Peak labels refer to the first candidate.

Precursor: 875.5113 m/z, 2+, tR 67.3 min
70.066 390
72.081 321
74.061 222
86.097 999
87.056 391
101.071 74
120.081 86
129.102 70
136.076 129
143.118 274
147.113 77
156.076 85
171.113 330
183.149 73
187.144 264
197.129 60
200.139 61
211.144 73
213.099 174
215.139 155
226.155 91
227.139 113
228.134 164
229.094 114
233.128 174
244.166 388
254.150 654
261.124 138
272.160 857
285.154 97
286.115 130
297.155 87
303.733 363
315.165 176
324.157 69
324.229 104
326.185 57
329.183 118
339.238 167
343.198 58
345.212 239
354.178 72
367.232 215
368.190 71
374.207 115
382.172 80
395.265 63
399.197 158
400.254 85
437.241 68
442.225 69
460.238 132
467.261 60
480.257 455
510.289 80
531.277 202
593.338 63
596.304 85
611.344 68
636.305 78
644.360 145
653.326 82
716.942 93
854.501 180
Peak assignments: 70.066 = Imm-P; 74.061 = Imm-T; 86.097 = Imm-L/I; 87.056 = Imm-N; 129.102 = y1-H2O+; 143.118 = a2+; 147.113 = y1+; 171.113 = b2+; 183.149 = internal LP-CO; 187.144 = internal LT-CO; 197.129 = internal LT-H2O; 200.139 = internal LN-CO; 211.144 = internal LP; 215.139 = internal LT; 226.155 = y2-H2O+; 227.139 = y2-NH3+; 228.134 = internal LN; 229.094 = internal NN; 244.166 = y2+; 254.150 = b3-H2O+; 272.160 = b3+; 285.154 = internal NGI; 286.115 = internal NNG; 324.229 = internal ILP; 329.183 = internal TLN; 345.212 = y3+; 367.232 = b4-H2O+; 395.265 = internal PILA; 399.197 = internal LNNG; 442.225 = y4-H2O+; 460.238 = y4+; 510.289 = internal PILAD; 531.277 = y5+; 596.304 = b6-NH3+; 611.344 = internal PILADT; 644.360 = y6+; 653.326 = b7-NH3+; 854.501 = y8+
Sequence: GLTLNNGILPILADTPK 0.99
PTMs: none | Formula: C79H136N20O24 | Monoisotopic mass: 1749.0036 Da | Precursor mass error: +2.5 ppm | Bonds covered: 9 of 16 | Observed mass: 1749.008 Da

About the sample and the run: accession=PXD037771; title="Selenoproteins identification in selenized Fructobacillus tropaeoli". This sample is of Fructobacillus tropaeoli origin. Proteolysis was carried out with trypsin. Precursors were fragmented using HCD; instrument: Q Exactive HF.